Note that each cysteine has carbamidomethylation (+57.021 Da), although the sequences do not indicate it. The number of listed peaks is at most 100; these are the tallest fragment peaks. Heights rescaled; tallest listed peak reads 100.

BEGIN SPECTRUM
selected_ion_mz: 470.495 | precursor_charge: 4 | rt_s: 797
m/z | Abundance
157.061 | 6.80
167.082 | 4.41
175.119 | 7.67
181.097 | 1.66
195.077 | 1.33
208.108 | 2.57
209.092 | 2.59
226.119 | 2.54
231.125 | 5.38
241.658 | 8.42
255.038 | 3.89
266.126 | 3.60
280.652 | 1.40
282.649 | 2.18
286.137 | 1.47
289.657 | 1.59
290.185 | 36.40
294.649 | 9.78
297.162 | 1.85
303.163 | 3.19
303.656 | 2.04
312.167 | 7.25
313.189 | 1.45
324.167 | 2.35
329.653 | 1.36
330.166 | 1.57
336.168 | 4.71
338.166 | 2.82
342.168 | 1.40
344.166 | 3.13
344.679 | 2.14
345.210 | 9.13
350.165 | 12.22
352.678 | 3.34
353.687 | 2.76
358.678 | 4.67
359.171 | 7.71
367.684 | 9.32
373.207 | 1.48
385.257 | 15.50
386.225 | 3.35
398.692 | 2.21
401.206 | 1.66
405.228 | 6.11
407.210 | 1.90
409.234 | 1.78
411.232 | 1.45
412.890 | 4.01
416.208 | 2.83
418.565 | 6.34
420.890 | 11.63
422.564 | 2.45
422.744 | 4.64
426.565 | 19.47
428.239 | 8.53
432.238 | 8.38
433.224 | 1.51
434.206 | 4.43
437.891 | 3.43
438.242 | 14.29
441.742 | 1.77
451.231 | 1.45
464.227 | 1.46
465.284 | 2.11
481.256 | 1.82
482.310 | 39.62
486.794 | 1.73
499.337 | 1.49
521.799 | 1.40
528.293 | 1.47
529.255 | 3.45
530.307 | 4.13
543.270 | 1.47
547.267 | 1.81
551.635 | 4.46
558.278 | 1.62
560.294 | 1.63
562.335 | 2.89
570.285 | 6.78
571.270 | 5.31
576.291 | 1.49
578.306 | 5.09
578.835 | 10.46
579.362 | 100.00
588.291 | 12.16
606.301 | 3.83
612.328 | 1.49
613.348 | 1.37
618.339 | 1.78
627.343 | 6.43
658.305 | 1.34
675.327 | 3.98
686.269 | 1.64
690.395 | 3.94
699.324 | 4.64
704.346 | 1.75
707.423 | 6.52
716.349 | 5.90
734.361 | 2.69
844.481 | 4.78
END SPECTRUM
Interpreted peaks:
y1	175.119
y4 2+	241.658
y5 2+	290.185
y3	385.257
b7 2+	405.228
y4-NH3	465.284
y4	482.310
y5-NH3	562.335
y5	579.362
b12 2+	699.324
Peptide call: ERLPELAM[Oxidation]SPCPPLPR - low; alternatively ERLPELAM[Oxidation]SPPCPLPR - very low
Neutral mass: 1877.951 Da

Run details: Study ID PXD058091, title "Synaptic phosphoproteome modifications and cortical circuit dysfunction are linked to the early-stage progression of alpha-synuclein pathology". The analysed material came from Mus musculus. Experimental condition: strain: C57; material: sensorimotor cortex homogenate; treatment: monomeric alpha-synuclein (control); time: 3 months post-injection; extract: phosphopeptide enrichment (PolyMAC). Peptides were generated by digestion with trypsin. Spectra from Orbitrap Fusion Lumos, fragmentation method HCD.